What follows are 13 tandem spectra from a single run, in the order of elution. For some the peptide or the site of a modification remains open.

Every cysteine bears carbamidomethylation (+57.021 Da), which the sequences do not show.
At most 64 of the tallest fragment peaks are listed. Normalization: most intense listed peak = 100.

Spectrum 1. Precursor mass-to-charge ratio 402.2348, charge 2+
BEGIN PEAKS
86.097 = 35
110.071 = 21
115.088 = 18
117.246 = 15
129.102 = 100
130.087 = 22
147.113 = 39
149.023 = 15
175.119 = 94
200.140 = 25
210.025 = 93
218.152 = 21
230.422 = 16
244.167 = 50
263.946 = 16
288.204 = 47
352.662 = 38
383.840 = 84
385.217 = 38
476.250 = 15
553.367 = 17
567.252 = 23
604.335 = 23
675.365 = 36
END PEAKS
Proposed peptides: no peptide assigned
Measured neutral mass: 802.455 Da

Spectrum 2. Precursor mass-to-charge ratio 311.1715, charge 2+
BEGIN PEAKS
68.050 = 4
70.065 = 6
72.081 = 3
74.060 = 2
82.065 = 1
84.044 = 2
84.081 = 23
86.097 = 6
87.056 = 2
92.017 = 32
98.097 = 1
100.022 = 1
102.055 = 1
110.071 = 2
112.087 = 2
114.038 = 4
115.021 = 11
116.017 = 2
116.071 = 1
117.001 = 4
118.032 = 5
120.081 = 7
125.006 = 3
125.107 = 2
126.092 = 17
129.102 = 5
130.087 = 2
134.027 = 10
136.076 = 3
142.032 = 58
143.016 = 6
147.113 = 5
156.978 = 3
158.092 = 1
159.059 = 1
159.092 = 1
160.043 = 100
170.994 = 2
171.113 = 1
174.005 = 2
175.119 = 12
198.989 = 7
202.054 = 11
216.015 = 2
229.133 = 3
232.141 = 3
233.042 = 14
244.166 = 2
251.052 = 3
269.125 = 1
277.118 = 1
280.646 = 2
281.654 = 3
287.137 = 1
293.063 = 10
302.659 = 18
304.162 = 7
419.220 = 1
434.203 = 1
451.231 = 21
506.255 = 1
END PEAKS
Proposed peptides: no peptide assigned
Measured neutral mass: 620.328 Da

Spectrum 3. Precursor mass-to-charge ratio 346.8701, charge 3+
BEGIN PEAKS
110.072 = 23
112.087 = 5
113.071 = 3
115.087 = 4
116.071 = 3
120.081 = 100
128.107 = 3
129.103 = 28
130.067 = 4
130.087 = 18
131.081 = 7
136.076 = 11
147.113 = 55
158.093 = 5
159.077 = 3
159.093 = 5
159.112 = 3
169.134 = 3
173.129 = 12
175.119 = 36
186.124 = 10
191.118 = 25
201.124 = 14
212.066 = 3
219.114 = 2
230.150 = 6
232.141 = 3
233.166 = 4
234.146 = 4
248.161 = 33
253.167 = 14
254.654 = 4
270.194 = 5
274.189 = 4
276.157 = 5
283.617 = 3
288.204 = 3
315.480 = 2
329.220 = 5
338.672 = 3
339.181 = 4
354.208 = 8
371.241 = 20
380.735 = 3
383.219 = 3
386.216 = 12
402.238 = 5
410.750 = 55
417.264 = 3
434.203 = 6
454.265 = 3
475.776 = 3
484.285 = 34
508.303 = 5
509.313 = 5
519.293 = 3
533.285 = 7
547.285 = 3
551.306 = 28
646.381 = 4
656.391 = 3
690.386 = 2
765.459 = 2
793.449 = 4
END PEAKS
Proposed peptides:
1. AFLRPAAHR (0.90)
Intensity explained: 50% | Taxon: Bombyx mori | Measured neutral mass: 1037.588 Da
Assigned peaks: 110.072 imm H | 112.087 imm R-NH3 | 120.081 imm F | 158.093 y1-NH3 | 175.119 y1 | 191.118 a2 | 219.114 b2 | 270.194 internal-LR | 276.157 y5^2 | 354.208 y6^2 | 383.219 y3 | 402.238 y7-NH3^2 | 410.750 y7^2 | 417.264 internal-FLR | 475.776 y8-NH3^2 | 484.285 y8^2 | 551.306 y5 | 656.391 b6 | 690.386 y6-NH3

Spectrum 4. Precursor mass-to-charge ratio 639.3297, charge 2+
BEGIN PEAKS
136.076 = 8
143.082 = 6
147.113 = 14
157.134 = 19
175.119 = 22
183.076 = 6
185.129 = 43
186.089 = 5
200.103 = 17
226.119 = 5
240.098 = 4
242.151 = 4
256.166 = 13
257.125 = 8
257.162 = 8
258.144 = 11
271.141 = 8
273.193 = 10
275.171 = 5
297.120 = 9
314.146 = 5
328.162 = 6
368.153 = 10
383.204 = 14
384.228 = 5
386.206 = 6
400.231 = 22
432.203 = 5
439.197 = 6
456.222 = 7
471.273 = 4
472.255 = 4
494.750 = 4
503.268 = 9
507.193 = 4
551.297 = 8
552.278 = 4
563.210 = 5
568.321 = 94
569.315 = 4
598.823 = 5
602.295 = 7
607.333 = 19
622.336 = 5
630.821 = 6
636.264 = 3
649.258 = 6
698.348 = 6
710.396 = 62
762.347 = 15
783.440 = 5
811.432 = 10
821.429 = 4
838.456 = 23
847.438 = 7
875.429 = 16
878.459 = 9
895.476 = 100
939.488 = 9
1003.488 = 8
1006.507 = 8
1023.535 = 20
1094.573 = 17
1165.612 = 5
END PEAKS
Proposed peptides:
1. RTM[Oxidation]DELIQQK (0.85)
Intensity explained: 19% | Taxon: Bombyx mori | Measured neutral mass: 1276.645 Da
Assigned peaks: 147.113 y1 | 257.162 y2-H2O | 258.144 y2-NH3 | 275.171 y2 | 386.206 y3-NH3 | 456.222 b4-CH4SO | 552.278 y9-H2O^2 | 607.333 prec-CH4SO^2 | 630.821 prec-NH3^2 | 649.258 b5 | 698.348 b6-CH4SO | 762.347 b6 | 811.432 b7-CH4SO | 847.438 a7 | 875.429 b7 | 939.488 b8-CH4SO | 1003.488 b8
Further peaks fit a co-eluting peptide: LAAQGQAAPAPQR (2+, m/z 639.85): 175.119 y1 | 185.129 b2 | 256.166 b3 | 400.231 y3 | 568.321 y5 | 710.396 y7 | 838.456 y8 | 895.476 y9 | 1023.535 y10 | 1094.573 y11 | 1165.612 y12

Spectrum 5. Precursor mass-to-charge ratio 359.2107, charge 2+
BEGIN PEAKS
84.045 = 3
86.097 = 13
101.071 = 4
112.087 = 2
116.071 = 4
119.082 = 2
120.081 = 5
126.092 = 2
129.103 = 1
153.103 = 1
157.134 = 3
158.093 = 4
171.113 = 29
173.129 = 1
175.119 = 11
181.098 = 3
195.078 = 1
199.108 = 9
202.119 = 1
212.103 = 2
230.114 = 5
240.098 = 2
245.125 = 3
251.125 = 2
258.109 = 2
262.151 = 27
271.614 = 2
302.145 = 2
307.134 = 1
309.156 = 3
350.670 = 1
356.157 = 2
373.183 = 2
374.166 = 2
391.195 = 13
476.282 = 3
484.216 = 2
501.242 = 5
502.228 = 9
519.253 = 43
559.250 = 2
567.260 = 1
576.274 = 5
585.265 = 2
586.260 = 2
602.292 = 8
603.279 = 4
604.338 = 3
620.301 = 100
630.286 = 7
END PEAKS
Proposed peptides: none found
Measured neutral mass: 716.407 Da

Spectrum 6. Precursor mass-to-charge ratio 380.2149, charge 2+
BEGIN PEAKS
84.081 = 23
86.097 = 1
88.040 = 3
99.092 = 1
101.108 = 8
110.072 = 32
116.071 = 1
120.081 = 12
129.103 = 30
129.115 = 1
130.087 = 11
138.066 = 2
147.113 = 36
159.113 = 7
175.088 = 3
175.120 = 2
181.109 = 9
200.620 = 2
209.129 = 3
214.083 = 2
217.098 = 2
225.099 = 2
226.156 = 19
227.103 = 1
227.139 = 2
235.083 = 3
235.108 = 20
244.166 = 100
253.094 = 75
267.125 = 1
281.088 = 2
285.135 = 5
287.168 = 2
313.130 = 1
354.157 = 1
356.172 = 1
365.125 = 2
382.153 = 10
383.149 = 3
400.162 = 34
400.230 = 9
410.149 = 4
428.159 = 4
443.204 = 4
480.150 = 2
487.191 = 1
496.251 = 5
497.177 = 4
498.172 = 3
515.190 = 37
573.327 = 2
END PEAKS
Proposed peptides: no peptide assigned
Measured neutral mass: 758.415 Da

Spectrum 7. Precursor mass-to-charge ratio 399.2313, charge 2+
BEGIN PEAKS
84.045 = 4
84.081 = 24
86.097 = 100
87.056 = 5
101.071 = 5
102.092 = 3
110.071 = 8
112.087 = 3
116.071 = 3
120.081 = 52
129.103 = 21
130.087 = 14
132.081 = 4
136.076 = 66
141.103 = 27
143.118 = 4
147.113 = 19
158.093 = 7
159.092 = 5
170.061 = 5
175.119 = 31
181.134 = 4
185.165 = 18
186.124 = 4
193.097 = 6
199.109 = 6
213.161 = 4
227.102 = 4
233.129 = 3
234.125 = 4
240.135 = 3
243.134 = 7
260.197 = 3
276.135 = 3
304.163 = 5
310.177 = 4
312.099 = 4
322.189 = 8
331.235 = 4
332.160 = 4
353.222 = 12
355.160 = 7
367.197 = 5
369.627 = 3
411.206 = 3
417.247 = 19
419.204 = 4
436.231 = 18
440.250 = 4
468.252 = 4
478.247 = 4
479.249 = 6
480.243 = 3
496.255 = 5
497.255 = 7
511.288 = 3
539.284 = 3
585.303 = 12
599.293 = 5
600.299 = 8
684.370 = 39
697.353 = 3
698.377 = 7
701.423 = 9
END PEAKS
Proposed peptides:
1. VLFAGYK (0.75)
Measured neutral mass: 796.448 Da
Assigned peaks: 84.081 imm K-NH3 | 86.097 imm L/I | 120.081 imm F | 129.103 y1-H2O | 130.087 y1-NH3 | 136.076 imm Y | 147.113 y1 | 185.165 a2 | 213.161 b2 | 276.135 internal-FAG | 310.177 y2 | 367.197 y3 | 585.303 y5

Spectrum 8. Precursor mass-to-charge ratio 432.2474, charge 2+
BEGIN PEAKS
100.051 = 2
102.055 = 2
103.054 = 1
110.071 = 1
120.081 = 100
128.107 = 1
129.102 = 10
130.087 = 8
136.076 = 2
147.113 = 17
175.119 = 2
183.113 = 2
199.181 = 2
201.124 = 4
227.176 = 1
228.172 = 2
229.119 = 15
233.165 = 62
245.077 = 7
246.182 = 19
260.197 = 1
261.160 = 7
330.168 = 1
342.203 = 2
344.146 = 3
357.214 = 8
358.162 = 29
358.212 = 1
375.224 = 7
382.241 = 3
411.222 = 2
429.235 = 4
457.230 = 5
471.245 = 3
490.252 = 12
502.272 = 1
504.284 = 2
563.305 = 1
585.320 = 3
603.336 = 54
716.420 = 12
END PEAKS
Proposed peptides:
1. FILDEVK (0.98)
Intensity explained: 94% | Taxon: Bombyx mori | Measured neutral mass: 862.480 Da
Assigned peaks: 102.055 imm E | 120.081 imm F | 129.102 y1-H2O | 130.087 y1-NH3 | 147.113 y1 | 199.181 internal-IL-CO | 201.124 internal-LD-CO | 227.176 internal-IL | 228.172 y2-H2O | 229.119 internal-LD | 233.165 a2 | 245.077 internal-DE | 246.182 y2 | 261.160 b2 | 342.203 internal-ILD | 344.146 internal-DEV | 357.214 y3-H2O | 358.162 internal-LDE | 375.224 y3 | 457.230 internal-LDEV | 471.245 internal-ILDE | 490.252 y4 | 585.320 y5-H2O | 603.336 y5 | 716.420 y6

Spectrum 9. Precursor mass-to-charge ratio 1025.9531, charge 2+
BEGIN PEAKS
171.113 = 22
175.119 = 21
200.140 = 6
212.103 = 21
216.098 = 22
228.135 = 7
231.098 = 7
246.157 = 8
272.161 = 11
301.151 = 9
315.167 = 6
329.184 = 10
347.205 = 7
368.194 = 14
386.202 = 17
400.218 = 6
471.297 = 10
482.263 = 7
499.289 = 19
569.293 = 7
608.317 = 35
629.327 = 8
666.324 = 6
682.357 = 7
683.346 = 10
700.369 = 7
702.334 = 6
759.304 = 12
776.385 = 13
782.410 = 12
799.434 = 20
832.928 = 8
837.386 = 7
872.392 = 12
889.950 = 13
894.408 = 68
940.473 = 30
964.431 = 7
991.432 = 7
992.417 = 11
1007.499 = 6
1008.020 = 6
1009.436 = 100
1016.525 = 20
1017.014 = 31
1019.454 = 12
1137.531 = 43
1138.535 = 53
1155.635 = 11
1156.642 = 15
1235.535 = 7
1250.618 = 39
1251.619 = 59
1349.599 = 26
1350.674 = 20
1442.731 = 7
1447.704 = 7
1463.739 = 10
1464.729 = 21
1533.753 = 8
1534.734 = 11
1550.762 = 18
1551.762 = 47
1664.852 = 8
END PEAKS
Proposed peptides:
1. TYNDHQLFSENPNIEET (0.80)
Measured neutral mass: 2049.892 Da
Assigned peaks: 231.098 y2-H2O | 702.334 y6 | 759.304 b6 | 837.386 b14^2 | 872.392 b7 | 1019.454 b8 | 1235.535 b10 | 1349.599 b11

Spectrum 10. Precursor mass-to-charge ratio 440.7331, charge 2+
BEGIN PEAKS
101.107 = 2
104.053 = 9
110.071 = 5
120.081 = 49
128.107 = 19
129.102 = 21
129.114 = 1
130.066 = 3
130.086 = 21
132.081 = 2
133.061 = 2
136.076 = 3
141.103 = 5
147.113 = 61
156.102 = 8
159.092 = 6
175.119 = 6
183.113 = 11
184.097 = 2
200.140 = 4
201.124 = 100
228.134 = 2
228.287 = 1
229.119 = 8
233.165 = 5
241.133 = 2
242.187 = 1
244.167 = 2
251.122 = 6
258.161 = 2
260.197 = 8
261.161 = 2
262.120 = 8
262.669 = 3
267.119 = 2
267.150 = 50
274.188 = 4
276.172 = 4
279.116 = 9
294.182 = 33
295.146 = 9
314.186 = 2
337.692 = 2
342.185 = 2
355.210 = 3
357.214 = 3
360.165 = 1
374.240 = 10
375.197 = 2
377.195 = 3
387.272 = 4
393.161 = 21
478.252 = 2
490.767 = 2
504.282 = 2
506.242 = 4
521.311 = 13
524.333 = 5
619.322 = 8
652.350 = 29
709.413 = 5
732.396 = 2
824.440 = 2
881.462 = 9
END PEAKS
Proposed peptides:
1. DIMFNLK (0.90)
Intensity explained: 61% | Taxon: Bombyx mori | Measured neutral mass: 879.452 Da
Assigned peaks: 101.107 imm K | 104.053 imm M | 120.081 imm F | 129.102 y1-H2O | 130.086 y1-NH3 | 147.113 y1 | 200.140 internal-NL-CO | 201.124 a2 | 228.134 internal-NL | 229.119 b2 | 242.187 y2-H2O | 251.122 internal-MF-CO | 260.197 y2 | 261.161 y4^2 | 262.120 internal-FN | 279.116 internal-MF | 357.214 y3-NH3 | 374.240 y3 | 393.161 internal-MFN | 504.282 y4-NH3 | 506.242 internal-IMFN | 521.311 y4 | 652.350 y5

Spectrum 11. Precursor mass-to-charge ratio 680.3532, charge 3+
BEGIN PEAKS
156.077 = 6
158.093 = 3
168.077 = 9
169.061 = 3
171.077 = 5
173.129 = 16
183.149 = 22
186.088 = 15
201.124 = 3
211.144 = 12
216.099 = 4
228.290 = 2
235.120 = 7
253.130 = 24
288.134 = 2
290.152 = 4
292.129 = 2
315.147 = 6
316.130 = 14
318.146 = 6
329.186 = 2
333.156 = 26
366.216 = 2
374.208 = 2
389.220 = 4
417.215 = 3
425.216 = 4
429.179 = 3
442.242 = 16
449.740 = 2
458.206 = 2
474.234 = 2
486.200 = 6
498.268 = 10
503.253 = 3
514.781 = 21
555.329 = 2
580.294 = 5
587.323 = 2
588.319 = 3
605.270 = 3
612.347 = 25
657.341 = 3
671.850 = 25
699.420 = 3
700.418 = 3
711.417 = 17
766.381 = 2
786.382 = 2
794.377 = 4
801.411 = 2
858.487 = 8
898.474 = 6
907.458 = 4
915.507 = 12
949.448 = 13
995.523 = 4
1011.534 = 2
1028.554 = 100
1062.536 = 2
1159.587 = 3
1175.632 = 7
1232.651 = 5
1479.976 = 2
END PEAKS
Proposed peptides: unidentified
Measured neutral mass: 2038.038 Da

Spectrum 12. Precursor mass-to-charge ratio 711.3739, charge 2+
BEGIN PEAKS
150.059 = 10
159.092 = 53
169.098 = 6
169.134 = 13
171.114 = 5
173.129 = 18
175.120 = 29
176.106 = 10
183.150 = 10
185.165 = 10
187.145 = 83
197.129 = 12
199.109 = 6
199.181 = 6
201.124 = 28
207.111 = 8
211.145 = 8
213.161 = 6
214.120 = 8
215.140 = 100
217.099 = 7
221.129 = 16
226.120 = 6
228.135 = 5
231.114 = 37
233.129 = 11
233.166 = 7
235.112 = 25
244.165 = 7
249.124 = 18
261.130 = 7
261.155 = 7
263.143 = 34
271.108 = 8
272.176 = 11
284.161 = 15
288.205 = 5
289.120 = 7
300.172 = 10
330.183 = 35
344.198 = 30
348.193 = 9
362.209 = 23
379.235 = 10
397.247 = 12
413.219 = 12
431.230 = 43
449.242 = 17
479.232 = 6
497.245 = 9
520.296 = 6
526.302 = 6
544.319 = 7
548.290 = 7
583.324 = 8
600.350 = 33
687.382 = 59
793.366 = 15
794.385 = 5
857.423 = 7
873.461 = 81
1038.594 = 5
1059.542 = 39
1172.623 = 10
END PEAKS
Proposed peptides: unknown
Measured neutral mass: 1420.733 Da

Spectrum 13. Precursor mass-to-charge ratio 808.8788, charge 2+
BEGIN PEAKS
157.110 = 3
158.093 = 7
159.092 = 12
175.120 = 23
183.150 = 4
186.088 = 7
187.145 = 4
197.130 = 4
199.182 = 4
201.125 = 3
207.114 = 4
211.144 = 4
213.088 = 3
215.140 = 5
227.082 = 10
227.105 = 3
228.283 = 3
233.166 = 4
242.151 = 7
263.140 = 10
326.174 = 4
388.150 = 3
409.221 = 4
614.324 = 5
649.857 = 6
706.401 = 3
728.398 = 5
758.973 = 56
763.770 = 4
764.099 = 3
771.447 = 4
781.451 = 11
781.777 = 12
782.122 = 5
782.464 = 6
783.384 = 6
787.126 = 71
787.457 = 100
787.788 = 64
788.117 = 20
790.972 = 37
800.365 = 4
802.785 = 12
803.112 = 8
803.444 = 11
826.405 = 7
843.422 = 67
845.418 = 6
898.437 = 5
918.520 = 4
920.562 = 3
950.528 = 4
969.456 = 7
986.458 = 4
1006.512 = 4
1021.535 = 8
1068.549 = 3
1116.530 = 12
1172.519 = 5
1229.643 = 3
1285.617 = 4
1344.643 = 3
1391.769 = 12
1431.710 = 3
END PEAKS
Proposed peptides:
1. NASDIFADFAGFWR (0.80)
Measured neutral mass: 1615.743 Da
Assigned peaks: 157.110 y1-H2O | 158.093 a2 | 159.092 imm W | 175.120 y1 | 186.088 b2 | 388.150 b4 | 783.384 y6 | 800.365 prec-NH3^2 | 898.437 y7 | 969.456 y8 | 1116.530 y9 | 1344.643 y11

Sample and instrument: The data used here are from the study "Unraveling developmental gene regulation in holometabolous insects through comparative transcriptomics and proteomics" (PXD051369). The sample originates from Bombyx mori. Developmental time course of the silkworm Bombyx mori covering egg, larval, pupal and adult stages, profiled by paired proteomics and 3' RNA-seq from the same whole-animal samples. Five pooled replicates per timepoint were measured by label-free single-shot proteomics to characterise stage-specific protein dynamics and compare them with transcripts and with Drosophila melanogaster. The sample: material: whole animal; time: pupa, day 3 post-pupation; stage: pupa. Proteins were proteolysed with trypsin. The instrument in this experiment was Orbitrap Exploris 480; ions were fragmented by HCD.